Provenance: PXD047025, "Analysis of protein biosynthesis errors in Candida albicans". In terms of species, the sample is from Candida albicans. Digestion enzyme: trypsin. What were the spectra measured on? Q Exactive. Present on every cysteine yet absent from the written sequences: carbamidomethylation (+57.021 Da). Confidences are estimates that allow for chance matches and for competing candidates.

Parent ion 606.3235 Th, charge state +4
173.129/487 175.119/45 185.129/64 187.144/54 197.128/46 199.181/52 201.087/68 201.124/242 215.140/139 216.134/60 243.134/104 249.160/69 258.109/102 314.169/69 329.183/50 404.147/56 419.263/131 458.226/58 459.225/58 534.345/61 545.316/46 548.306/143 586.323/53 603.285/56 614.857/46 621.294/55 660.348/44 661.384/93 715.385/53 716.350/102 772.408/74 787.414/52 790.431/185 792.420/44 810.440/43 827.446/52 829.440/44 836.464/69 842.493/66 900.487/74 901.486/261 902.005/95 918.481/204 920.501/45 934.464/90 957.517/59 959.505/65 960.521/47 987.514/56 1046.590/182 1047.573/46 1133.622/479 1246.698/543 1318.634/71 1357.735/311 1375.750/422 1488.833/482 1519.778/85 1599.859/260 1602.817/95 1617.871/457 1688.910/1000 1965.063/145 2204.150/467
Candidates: {"SLQEYLAELELSKQELEGSKK": "99%"}
Modified residues: none
Theoretical neutral mass: 2421.2639 Da
Error: +0.4 ppm
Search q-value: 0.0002
Precursor neutral mass: 2421.265 Da
Order not fixed by the main ion series: S1-L2, G18-K21
Ions assigned:
173.129/487[a(2)] 175.119/45[n/a] 185.129/64[int(LA)] 187.144/54[n/a] 197.128/46[n/a] 199.181/52[n/a] 201.087/68[int(AE)] 201.124/242[b(2)] 215.140/139[int(EL-CO)] 216.134/60[int(SK)] 243.134/104[int(EL)] 249.160/69[n/a] 258.109/102[int(QE)] 314.169/69[n/a] 329.183/50[b(3)] 404.147/56[n/a] 419.263/131[y(4)] 458.226/58[b(4)] 459.225/58[n/a] 534.345/61[n/a] 545.316/46[n/a] 548.306/143[y(5)] 586.323/53[n/a] 603.285/56[b(5)-H2O] 614.857/46[y(11)-H2O^2] 621.294/55[b(5)] 660.348/44[n/a] 661.384/93[y(6)] 715.385/53[n/a] 716.350/102[n/a] 772.408/74[n/a] 787.414/52[n/a] 790.431/185[y(7)] 792.420/44[n/a] 810.440/43[n/a] 827.446/52[n/a] 829.440/44[n/a] 836.464/69[n/a] 842.493/66[n/a] 900.487/74[y(8)-H2O] 901.486/261[n/a] 902.005/95[n/a] 918.481/204[y(8)] 920.501/45[n/a] 934.464/90[b(8)] 957.517/59[n/a] 959.505/65[n/a] 960.521/47[n/a] 987.514/56[n/a] 1046.590/182[y(9)] 1047.573/46[n/a] 1133.622/479[y(10)] 1246.698/543[y(11)] 1318.634/71[n/a] 1357.735/311[y(12)-H2O] 1375.750/422[y(12)] 1488.833/482[y(13)] 1519.778/85[n/a] 1599.859/260[y(14)-H2O] 1602.817/95[n/a] 1617.871/457[y(14)] 1688.910/1000[y(15)] 1965.063/145[y(17)] 2204.150/467[y(19)-H2O]